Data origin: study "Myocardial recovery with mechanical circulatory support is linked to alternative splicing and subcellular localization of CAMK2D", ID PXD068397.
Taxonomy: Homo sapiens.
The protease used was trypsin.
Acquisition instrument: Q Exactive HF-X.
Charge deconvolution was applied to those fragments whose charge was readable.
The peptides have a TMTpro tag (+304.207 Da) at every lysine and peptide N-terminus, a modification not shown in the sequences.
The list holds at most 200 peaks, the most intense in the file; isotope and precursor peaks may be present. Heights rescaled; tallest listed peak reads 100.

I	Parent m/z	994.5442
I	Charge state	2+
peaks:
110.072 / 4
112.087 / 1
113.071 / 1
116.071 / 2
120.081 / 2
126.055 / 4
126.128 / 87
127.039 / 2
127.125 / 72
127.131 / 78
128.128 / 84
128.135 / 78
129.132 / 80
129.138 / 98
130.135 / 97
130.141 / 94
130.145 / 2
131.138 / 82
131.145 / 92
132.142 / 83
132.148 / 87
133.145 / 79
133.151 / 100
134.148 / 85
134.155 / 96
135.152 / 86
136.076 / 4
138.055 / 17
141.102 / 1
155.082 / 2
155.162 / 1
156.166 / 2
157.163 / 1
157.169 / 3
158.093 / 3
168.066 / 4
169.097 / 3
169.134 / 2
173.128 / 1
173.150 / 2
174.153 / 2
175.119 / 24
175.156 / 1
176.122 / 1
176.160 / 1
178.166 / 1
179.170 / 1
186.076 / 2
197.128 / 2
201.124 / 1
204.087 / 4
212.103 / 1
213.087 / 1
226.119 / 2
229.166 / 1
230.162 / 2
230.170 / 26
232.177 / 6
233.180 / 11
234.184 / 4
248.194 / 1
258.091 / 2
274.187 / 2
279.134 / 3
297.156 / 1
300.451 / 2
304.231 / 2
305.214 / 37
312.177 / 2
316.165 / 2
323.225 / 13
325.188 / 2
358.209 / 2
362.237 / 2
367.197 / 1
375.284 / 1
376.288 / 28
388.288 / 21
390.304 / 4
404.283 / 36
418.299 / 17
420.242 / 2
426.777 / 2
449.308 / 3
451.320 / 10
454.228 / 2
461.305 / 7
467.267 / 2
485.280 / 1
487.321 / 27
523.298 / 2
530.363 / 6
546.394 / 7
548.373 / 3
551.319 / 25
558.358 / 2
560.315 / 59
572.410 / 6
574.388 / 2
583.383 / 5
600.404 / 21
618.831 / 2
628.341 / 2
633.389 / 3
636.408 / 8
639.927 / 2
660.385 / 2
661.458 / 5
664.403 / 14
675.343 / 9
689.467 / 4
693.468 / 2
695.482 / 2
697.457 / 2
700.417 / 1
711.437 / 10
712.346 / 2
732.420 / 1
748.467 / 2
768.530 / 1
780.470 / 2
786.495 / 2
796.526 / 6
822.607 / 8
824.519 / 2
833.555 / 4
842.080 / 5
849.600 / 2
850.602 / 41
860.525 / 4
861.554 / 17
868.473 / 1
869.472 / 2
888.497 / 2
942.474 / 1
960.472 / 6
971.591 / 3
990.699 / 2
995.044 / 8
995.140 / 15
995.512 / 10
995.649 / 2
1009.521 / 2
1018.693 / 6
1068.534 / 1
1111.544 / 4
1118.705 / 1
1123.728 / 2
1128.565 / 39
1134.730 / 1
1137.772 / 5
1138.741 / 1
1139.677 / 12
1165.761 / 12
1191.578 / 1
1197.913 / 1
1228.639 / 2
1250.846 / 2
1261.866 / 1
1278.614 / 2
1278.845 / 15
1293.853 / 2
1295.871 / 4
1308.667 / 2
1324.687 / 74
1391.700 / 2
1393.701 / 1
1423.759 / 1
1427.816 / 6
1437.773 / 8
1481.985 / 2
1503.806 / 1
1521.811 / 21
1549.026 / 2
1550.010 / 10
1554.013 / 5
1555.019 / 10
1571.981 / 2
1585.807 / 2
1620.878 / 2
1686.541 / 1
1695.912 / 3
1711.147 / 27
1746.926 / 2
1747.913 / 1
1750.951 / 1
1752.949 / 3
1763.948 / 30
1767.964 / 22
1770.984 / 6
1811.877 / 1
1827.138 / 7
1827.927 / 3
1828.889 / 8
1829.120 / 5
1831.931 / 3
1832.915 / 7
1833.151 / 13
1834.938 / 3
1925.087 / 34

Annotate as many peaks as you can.
- 133.15: tag reporter
- 129.14: tag reporter
- 130.14: tag reporter
- 134.16: tag reporter
- 130.14: tag reporter
- 131.15: tag reporter
- 126.13: tag reporter
- 132.15: tag reporter
- 135.15: tag reporter
- 134.15: tag reporter
- 128.13: tag reporter
- 132.14: tag reporter
- 131.14: tag reporter
- 129.13: tag reporter
- 133.15: tag reporter
- 128.14: tag reporter
- 127.13: tag reporter
- 1324.69: y13
- 127.13: tag reporter
- 560.32: y5
- 1128.57: y11
- 305.21: intact tag
- 404.28: b1
- 376.29: a1
- 487.32: b2-CH4SO
- 551.32: b2
- 175.12: y1
- 600.40: b3-CH4SO
- 664.40: b3
- 675.34: y6
- 1437.77: y14
- 636.41: a3
- 960.47: y9
- 796.53: b5-CH4SO
- 1111.54: y11-NH3
- 860.53: b5
- 158.09: y1-NH3
- 130.15: tag reporter
- 358.21: y3-NH3
- 226.12: internal PAG
- 454.23: internal PAGVE
- 325.19: internal VPAG
- 274.19: y2
- 697.46: b4-CH4SO
- 112.09: R-NH3 immonium
- 942.47: y9-H2O
- 176.12: y1 iso1
- 485.28: y4-H2O

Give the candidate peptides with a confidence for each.
VM[+15.9949]IPVPAGVEDGQTVR
Confidence: 0.99

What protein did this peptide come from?
DnaJ homolog subfamily A member 3, mitochondrial (DNAJA3, Q96EY1), residues 304 to 319.

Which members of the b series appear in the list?
b1, b2, b3 and b5.

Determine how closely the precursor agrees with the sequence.
The calculated m/z equals 994.5439; accordingly, the error equals +0.3 ppm.

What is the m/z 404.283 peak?
At m/z 404.283: b1, corresponding to the first residue (V), charge 1+.